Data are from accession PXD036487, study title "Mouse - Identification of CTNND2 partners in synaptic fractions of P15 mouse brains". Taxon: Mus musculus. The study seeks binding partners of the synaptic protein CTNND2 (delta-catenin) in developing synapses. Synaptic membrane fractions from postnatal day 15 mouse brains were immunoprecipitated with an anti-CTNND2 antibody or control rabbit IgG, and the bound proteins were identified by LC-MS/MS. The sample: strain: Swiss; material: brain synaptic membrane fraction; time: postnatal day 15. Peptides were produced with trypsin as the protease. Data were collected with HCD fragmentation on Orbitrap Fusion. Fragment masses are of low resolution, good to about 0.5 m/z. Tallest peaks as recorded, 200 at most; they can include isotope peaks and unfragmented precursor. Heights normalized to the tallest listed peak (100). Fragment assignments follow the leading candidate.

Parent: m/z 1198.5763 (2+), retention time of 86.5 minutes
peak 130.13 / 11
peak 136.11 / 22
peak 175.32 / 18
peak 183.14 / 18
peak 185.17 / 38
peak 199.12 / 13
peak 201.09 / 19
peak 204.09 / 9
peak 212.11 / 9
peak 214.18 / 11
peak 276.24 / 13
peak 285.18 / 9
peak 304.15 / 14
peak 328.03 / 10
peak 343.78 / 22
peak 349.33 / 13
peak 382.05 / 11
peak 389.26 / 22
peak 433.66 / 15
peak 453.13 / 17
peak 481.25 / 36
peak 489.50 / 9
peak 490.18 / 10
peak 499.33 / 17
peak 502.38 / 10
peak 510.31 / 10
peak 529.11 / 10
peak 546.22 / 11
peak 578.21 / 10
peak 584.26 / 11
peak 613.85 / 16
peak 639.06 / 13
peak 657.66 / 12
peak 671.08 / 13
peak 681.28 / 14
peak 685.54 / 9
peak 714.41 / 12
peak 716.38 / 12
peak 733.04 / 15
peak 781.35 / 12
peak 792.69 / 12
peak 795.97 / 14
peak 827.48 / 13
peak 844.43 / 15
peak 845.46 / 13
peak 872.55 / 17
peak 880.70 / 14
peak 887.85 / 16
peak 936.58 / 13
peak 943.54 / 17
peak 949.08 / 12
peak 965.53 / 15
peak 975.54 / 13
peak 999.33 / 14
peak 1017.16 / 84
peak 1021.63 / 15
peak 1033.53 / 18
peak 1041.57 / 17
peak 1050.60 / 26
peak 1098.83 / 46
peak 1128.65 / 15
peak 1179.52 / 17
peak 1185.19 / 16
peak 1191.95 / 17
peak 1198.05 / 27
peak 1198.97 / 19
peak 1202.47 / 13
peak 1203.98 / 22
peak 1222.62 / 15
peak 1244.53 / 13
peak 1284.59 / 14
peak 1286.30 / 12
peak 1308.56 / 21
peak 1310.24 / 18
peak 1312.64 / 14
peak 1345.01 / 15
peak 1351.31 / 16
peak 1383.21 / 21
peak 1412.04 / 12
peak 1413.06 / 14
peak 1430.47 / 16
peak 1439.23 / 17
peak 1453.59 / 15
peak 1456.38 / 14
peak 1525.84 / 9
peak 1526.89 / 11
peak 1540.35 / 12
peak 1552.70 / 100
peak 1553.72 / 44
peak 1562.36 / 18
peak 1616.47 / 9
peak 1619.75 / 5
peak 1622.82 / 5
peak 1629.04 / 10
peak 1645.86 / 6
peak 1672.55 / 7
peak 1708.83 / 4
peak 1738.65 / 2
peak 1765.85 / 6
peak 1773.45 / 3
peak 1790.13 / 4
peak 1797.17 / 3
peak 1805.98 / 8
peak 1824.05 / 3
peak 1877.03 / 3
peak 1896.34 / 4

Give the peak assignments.
  136.11 immonium Y
  183.14 b2-H2O
  201.09 b2
  276.24 y2
  389.26 y3
  490.18 y4
  716.38 y6
  844.43 b9
  1017.16 y20++
  1050.60 y10
  1098.83 y21++
  1179.52 y11
  1308.56 y12
  1552.70 y14
  1553.72 y14 isotope
  1708.83 y16
  1765.85 y17
  1805.98 y18-NH3

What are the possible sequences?
* LSYPLGGGVPFEEGSCSPETLTR (very high, 99%)

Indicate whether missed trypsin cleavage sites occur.
No site was missed.

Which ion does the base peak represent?
That's y14 at m/z 1552.70, in other words the last 14 residues (PFEEGSCSPETLTR), charge 1+.

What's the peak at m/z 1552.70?
m/z 1552.70 is y14: the last 14 residues (PFEEGSCSPETLTR), charge 1+.